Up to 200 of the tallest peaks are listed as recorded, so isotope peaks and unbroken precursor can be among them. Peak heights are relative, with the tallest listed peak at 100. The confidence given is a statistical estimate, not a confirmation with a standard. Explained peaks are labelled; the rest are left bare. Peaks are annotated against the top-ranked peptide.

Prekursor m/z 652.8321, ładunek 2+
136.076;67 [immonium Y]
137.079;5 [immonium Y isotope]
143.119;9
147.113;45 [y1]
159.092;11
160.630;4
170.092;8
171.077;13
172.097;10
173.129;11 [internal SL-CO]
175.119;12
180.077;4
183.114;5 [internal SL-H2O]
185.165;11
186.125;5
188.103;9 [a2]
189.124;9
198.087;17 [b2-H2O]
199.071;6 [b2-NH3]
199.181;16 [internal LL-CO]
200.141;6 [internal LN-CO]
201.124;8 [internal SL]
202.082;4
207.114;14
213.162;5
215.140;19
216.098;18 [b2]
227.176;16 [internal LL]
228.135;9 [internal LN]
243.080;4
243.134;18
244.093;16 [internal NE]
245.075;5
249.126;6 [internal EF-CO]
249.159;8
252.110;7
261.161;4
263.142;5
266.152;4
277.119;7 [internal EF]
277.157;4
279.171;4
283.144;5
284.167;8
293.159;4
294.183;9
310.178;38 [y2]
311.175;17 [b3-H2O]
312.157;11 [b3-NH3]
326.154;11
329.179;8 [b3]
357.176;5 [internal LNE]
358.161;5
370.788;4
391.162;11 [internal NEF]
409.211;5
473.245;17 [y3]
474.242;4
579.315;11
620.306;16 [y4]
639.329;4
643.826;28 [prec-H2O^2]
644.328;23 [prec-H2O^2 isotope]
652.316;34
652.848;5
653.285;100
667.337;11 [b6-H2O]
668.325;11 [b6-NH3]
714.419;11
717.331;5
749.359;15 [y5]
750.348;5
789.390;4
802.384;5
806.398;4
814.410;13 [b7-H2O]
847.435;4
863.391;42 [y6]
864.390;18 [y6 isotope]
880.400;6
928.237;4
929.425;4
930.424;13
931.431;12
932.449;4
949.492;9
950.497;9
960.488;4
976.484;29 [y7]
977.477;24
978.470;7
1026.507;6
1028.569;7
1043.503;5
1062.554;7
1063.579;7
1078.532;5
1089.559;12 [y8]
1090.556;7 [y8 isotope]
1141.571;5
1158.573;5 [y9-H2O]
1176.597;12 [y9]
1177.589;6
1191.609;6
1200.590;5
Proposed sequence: QSLLNEFYYK, 0.99
Mods: none | Formula: C62H89N13O18 | Cleavages seen: 9 of 9 | Order not shown by the fragments: none

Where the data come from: Digestion of the proteins employed trypsin. The technique used to fragment the peptides was HCD.